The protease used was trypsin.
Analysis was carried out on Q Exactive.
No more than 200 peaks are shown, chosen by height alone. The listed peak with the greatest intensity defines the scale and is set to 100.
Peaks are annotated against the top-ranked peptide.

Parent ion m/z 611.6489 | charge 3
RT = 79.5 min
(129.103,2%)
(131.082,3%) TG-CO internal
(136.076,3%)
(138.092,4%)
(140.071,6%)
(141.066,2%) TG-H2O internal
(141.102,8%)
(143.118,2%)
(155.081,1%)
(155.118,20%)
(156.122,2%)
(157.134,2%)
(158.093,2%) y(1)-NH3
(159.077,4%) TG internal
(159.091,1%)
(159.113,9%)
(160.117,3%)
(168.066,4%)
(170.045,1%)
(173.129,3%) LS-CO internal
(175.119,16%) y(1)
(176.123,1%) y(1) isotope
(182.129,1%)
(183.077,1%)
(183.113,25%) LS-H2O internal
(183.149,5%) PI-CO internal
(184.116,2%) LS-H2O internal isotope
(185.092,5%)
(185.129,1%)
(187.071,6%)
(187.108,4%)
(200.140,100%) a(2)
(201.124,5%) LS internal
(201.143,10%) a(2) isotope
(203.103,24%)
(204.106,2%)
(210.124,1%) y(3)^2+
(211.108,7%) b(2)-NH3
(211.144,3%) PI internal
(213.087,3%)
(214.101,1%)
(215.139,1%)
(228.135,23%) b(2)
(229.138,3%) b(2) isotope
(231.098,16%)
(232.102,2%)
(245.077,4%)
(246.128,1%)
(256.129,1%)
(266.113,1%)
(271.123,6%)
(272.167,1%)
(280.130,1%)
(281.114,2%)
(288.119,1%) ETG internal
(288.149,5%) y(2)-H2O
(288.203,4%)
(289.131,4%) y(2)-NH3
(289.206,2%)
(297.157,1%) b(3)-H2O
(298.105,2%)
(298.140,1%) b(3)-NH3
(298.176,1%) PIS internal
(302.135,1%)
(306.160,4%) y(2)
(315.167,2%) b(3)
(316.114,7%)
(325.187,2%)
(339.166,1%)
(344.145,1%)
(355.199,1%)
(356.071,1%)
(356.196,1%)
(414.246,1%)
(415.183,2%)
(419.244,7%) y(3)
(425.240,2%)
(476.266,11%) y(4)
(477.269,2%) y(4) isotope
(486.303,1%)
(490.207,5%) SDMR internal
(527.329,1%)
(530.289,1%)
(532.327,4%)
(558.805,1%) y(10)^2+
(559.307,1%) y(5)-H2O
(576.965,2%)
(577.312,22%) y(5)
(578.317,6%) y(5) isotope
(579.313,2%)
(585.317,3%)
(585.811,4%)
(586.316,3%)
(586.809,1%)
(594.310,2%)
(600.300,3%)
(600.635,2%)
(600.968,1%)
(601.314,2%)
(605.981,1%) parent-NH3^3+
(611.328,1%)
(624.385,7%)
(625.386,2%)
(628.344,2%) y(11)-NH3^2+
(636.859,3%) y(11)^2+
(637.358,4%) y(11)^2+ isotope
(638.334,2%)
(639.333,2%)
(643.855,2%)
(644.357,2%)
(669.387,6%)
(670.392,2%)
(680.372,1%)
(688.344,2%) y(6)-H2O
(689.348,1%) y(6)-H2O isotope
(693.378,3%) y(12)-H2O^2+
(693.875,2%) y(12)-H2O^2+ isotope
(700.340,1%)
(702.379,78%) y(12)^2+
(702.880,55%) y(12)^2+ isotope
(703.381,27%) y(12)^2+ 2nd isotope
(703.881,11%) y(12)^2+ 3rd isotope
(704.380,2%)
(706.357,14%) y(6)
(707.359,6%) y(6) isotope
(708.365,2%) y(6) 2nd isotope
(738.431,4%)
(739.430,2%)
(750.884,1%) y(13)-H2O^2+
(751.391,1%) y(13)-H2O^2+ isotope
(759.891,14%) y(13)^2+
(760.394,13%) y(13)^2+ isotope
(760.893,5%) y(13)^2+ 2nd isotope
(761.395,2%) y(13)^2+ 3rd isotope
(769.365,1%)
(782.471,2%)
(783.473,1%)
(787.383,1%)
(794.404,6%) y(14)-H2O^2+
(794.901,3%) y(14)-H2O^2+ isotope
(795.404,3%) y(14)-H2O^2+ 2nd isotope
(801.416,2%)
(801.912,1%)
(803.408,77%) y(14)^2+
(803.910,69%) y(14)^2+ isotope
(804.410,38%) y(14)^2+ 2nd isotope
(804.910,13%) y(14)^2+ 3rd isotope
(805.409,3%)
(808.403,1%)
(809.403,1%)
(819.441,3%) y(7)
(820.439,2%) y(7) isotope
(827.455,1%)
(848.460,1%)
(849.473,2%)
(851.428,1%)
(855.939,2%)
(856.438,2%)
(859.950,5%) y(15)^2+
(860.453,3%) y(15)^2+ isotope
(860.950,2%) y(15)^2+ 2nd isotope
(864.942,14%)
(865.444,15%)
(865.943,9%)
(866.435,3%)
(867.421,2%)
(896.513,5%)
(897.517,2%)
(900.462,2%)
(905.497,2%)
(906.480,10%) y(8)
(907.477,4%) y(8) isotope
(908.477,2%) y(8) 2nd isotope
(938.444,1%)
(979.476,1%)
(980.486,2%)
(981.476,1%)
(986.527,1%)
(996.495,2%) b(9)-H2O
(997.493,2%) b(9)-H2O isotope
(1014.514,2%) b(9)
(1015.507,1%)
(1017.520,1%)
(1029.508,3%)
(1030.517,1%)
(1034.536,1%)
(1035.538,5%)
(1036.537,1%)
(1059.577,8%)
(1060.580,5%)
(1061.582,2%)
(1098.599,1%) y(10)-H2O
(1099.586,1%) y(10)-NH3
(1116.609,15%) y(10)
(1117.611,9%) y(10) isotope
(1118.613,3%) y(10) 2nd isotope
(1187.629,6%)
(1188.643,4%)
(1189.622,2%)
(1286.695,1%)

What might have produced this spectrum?
* NLSDMRPISIETGIMR, very high
Apparently also in the isolation window: TEADEVQYNLHIMLR (3+, m/z 611.31): 231.098 [b(2)], 288.203 [y(2)], 302.135 [b(3)], 532.327 [y(4)], 669.387 [y(5)], 782.471 [y(6)], 896.513 [y(7)], 1059.577 [y(8)]